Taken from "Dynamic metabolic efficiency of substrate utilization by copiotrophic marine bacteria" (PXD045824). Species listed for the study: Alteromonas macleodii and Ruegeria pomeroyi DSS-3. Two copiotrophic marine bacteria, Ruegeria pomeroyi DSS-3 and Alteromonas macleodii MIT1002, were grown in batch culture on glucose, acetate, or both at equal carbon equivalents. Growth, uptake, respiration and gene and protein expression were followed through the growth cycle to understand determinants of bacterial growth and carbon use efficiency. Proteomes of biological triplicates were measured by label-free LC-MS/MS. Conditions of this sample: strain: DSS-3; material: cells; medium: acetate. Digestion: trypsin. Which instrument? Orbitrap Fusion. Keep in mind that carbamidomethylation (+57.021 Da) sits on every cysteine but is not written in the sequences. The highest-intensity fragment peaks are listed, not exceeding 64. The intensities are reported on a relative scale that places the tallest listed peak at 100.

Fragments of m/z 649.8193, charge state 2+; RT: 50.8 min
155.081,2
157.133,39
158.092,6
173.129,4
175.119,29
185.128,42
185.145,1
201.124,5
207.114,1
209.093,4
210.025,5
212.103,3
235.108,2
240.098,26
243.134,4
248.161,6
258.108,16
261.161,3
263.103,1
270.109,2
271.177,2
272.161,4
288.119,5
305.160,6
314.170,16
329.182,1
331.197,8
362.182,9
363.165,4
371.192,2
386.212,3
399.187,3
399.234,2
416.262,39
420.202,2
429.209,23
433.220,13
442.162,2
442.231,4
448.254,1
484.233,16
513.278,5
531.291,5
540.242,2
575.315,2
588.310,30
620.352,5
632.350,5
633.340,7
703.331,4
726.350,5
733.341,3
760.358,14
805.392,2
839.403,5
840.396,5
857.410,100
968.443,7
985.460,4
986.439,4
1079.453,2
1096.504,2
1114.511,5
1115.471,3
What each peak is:
m/z 155.081: internal PG
m/z 157.133: a2
m/z 158.092: y1-NH3
m/z 175.119: y1
m/z 185.128: b2
m/z 240.098: internal EQ-H2O
m/z 243.134: internal LE
m/z 258.108: internal EQ
m/z 270.109: internal PGD
m/z 271.177: y2-NH3
m/z 314.170: b3
m/z 371.192: internal LEQ
m/z 399.234: y4-NH3
m/z 416.262: y4
m/z 420.202: y9-H2O(2+)
m/z 429.209: y9(2+)
m/z 442.231: b4
m/z 484.233: y10-H2O(2+)
m/z 513.278: y5-H2O
m/z 531.291: y5
m/z 588.310: y6
m/z 703.331: y7
m/z 760.358: y8
m/z 839.403: y9-H2O
m/z 857.410: y9
m/z 968.443: y10-NH3
m/z 985.460: y10
m/z 1096.504: y11-H2O
m/z 1114.511: y11
Candidate sequences:
1. ALEQPGDGDGAIR, probability 0.99
Monoisotopic mass: 1297.6262 Da; Intensity explained: 76%; Protein: Cytochrome c domain-containing protein (SPOA0039, Q5LLJ8); Precursor neutral mass: 1297.624 Da; Stretches of unproven order: A1-L2, G10-I12